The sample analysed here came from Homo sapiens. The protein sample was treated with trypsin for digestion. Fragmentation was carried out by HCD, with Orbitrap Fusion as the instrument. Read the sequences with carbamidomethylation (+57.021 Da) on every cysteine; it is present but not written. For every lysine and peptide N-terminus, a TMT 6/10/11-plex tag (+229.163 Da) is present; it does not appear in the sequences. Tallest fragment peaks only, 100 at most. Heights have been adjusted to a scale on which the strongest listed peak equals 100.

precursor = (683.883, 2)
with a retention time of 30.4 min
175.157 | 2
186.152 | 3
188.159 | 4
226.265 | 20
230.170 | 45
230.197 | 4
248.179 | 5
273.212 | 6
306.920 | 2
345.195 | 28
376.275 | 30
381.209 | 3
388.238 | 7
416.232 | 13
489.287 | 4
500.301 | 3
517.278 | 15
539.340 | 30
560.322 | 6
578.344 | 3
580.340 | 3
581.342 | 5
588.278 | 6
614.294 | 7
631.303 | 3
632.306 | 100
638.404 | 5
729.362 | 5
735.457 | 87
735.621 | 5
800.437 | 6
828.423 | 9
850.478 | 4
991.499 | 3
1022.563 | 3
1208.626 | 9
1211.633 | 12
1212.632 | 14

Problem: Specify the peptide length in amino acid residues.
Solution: The peptide is 8 residues long.

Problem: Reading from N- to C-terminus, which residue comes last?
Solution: That is lysine (K).

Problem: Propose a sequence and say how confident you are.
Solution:
1) DATDPVYK 0.99

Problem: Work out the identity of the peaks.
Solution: 230.170 = whole tag, 345.195 = b1, 376.275 = y1, 388.238 = a2, 416.232 = b2, 489.287 = a3, 517.278 = b3, 539.340 = y2, 614.294 = b4-H2O, 632.306 = b4, 638.404 = y3, 729.362 = b5, 735.457 = y4, 800.437 = a6, 828.423 = b6, 850.478 = y5, 991.499 = b7, 1022.563 = y7

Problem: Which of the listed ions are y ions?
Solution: y1, y2, y3, y4, y5 and y7.

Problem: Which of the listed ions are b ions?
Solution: b1, b2, b3, b4, b5, b6 and b7.

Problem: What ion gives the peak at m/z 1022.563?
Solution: mz=1022.563; ion=y7; description=the last 7 residues (ATDPVYK), charge 1+

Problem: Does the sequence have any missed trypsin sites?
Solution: Missed sites: 0.